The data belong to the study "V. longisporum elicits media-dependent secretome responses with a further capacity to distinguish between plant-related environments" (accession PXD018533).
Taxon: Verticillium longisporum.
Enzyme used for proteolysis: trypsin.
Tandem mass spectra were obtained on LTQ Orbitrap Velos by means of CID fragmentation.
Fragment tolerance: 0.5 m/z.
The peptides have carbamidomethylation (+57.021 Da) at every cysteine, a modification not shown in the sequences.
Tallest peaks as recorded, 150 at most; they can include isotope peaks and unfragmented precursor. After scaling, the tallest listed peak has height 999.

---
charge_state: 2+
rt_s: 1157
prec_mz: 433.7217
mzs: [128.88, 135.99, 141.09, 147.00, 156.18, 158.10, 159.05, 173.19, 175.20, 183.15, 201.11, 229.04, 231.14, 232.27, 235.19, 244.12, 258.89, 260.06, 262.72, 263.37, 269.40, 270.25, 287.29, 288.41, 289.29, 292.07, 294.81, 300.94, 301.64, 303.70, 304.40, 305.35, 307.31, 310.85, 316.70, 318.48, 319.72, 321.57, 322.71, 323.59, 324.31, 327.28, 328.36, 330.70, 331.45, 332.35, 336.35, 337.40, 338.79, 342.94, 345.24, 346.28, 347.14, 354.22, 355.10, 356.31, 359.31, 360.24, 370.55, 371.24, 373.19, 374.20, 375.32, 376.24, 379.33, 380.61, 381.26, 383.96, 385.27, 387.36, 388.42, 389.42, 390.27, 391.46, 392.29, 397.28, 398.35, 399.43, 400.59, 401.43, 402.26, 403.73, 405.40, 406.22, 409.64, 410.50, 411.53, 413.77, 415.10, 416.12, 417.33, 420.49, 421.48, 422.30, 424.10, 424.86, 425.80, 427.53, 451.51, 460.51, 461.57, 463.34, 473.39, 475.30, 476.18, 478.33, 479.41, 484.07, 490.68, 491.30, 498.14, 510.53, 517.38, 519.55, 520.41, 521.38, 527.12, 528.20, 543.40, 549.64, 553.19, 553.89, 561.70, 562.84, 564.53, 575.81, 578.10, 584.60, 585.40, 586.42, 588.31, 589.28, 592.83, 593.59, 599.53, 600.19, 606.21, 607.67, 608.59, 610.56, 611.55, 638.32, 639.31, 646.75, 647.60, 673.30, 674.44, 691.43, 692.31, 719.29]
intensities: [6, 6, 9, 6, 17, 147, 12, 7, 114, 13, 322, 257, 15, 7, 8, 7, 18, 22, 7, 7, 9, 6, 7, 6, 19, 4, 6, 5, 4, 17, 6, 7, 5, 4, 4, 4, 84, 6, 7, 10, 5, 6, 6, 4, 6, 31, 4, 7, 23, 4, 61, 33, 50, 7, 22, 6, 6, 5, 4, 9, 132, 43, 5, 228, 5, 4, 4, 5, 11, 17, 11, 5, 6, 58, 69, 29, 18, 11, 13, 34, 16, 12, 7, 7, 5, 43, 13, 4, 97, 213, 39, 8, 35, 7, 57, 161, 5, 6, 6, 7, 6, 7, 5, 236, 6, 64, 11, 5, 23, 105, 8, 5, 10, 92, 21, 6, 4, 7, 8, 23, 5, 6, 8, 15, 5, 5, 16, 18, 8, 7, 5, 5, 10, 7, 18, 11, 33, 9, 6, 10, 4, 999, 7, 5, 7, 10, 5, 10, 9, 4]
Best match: DIYVSNR
ID confidence: near certain
Precursor error: -0.6 ppm; Explained intensity: 56%; Bond coverage: 4 of 6; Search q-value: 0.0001; Precursor neutral mass: 865.429 Da
Peak assignments: {"158.10": "y1-NH3", "175.20": "y1", "201.11": "a2", "229.04": "b2", "319.72": "y5 2+", "376.24": "y3", "392.29": "b3", "424.86": "parent-H2O 2+", "475.30": "y4", "476.18": "y4 isotope", "491.30": "b4", "638.32": "y5", "639.31": "y5 isotope"}